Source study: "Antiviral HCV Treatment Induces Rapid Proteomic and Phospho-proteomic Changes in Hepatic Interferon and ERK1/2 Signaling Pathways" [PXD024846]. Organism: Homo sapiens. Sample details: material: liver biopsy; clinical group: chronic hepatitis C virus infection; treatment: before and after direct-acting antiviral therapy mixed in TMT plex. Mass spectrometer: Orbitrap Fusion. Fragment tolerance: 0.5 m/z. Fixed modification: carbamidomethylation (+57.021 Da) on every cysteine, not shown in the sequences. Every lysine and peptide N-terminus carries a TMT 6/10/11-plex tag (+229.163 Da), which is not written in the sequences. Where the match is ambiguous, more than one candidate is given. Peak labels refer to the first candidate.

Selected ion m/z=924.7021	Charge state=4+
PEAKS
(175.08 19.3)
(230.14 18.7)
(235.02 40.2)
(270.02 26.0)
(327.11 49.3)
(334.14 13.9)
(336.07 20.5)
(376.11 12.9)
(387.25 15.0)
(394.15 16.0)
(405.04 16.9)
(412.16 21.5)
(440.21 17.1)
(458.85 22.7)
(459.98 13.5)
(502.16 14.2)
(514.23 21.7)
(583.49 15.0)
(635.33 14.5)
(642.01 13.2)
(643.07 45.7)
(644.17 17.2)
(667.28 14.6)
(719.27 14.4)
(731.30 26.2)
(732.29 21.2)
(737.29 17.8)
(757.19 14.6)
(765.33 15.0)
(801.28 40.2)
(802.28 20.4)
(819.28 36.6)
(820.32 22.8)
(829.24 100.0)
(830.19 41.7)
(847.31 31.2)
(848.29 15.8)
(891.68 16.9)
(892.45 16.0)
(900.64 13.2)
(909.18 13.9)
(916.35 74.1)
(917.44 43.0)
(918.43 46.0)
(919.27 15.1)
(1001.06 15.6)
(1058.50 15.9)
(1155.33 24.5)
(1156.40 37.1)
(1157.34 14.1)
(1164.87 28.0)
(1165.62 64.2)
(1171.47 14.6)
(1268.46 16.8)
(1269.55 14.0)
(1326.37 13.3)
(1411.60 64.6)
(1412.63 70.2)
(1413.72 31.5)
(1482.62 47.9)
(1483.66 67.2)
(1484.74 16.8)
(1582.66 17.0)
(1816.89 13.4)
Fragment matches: none made
ID: none found